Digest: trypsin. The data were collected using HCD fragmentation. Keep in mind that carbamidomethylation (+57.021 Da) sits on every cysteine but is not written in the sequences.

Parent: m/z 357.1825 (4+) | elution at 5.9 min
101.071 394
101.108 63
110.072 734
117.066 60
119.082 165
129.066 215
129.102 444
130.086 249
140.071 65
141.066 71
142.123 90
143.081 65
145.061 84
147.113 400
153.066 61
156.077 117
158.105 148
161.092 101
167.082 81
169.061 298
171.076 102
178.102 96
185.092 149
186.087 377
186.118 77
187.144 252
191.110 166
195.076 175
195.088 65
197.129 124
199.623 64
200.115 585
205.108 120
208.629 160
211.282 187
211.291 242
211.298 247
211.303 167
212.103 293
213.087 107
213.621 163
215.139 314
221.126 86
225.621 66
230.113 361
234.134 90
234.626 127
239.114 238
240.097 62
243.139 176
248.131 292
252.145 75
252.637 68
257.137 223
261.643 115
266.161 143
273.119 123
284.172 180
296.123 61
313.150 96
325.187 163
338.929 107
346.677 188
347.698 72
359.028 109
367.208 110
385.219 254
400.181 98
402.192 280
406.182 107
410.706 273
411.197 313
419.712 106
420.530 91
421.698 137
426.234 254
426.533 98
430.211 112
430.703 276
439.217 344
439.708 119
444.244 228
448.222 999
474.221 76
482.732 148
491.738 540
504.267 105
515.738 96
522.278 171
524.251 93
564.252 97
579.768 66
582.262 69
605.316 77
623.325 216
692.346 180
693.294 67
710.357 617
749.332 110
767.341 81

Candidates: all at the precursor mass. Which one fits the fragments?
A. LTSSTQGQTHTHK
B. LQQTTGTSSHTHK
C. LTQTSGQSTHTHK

Answer: C

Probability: 0.99
Matched peaks: 147.113 (y1); 284.172 (y2); 385.219 (y3); 522.278 (y4); 261.643 (y4^2+); 623.325 (y5); 710.357 (y6); 419.712 (y7^2+); 448.222 (y8^2+); 491.738 (y9^2+); 215.139 (b2); 444.244 (b4); 129.102 (y1-18); 130.086 (y1-17); 266.161 (y2-18); 367.208 (y3-18); 504.267 (y4-18); 252.637 (y4-18^2+); 605.316 (y5-18); 692.346 (y6-18); 346.677 (y6-18^2+); 410.706 (y7-18^2+); 411.197 (y7-17^2+); 439.217 (y8-18^2+); 439.708 (y8-17^2+); 482.732 (y9-18^2+); 197.129 (b2-18); 325.187 (b3-18); 426.234 (b4-18); 187.144 (a2); 117.066 (internal-SG-28); 145.061 (internal-SG); 186.087 (internal-GQ); 212.103 (internal-TQ-18); 230.113 (internal-TQ); 239.114 (internal-TH); 273.119 (internal-SGQ); 101.071 (imm(Q)); 101.108 (imm(K)); 110.072 (imm(H))